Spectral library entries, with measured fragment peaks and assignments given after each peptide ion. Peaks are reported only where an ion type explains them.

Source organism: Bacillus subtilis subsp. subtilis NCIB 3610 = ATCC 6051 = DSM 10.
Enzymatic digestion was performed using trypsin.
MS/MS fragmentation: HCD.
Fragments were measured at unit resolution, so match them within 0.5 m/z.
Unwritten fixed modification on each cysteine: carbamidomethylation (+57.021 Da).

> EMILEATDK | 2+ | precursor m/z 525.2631
233.2 49 (a2+), 243.1 28 (b2-H2O+), 261.1 33 (b2+)
356.1 27 (b3-H2O+), 363.2 23 (y3+), 416.2 12 (y4-H2O+)
434.2 48 (y4+), 435.2 8 (y4+ iso1), 516.5 17 (prec-H2O++)
545.2 22 (y5-H2O+), 563.2 75 (y5+), 564.2 11 (y5+ iso1)
676.2 100 (y6+), 677.3 26 (y6+ iso1), 789.3 52 (y7+)
790.4 19 (y7+ iso1)
Probability: 99%

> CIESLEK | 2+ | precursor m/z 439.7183
246.1 100 (a2+), 257.1 4 (b2-NH3+), 258.1 16 (y2-H2O+)
274.1 12 (b2+), 276.2 15 (y2+), 385.1 2 (b3-H2O+)
389.2 7 (y3+), 403.2 5 (b3+), 430.9 18 (prec-H2O++)
472.1 5 (b4-H2O+), 476.2 22 (y4+), 477.2 3 (y4+ iso1)
490.1 2 (b4+), 585.2 2 (b5-H2O+), 587.2 22 (y5-H2O+)
588.1 5 (y5-H2O+ iso1), 605.2 68 (y5+), 606.2 10 (y5+ iso1)
718.3 14 (y6+), 719.3 3 (y6+ iso1)
Probability: 99%

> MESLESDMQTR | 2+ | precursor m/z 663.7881
233.1 57 (a2+), 261.0 52 (b2+), 348.0 37 (b3+)
443.2 19 (b4-H2O+), 535.1 33 (y4+), 650.2 100 (y5+)
737.3 67 (y6+), 866.3 68 (y7+), 979.2 19 (y8+)
1066.4 75 (y9+), 1067.3 29 (y9+ iso1)
Probability: 99%